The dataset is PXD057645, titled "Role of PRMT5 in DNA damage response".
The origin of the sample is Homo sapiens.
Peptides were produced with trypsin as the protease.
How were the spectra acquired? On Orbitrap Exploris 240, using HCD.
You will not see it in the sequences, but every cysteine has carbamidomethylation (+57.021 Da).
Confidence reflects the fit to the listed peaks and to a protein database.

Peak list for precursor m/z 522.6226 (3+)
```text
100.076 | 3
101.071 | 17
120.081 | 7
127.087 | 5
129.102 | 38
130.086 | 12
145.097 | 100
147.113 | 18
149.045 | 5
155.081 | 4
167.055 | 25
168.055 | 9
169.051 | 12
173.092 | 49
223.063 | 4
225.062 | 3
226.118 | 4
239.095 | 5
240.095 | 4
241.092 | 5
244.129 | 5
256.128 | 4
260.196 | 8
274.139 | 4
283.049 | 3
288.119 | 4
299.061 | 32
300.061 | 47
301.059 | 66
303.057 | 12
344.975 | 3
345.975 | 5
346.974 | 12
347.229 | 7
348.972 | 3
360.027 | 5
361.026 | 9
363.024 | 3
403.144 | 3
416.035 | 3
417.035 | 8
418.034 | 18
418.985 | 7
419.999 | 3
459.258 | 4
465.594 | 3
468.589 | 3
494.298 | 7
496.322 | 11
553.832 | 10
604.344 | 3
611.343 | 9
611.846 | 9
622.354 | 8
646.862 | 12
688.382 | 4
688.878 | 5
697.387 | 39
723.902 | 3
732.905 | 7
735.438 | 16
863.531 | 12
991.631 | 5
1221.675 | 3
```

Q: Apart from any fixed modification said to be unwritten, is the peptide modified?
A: No, none.

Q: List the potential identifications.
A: TATADDKKLQFSLK
Probability: 0.99

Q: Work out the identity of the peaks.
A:
145.097  a2
173.092  b2
697.387  y12^2+
129.102  y1-H2O
147.113  y1
101.071  Q immonium
735.438  y6
646.862  y11^2+
863.531  y7
130.086  y1-NH3
496.322  y8^2+
553.832  y9^2+
611.846  y10^2+ isotope
611.343  y10^2+
622.354  y5
260.196  y2
732.905  y13^2+
494.298  y4
347.229  y3
120.081  F immonium
244.129  DK internal
688.878  y12-NH3^2+
991.631  y8
288.119  TAD internal
256.128  b3-H2O
274.139  b3
688.382  y12-H2O^2+
155.081  b2-H2O
403.144  TADD internal
604.344  y5-H2O
723.902  y13-H2O^2+
1221.675  y10

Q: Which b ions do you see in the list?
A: b2 and b3.

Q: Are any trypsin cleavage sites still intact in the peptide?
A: The sequence shows 2: after K7 and K8.

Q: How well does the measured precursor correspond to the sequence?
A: The m/z should be 522.6226 in theory, so the error is -0.1 ppm.

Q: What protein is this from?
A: Transcription factor BTF3 (BTF3, P20290), residues 80 to 93.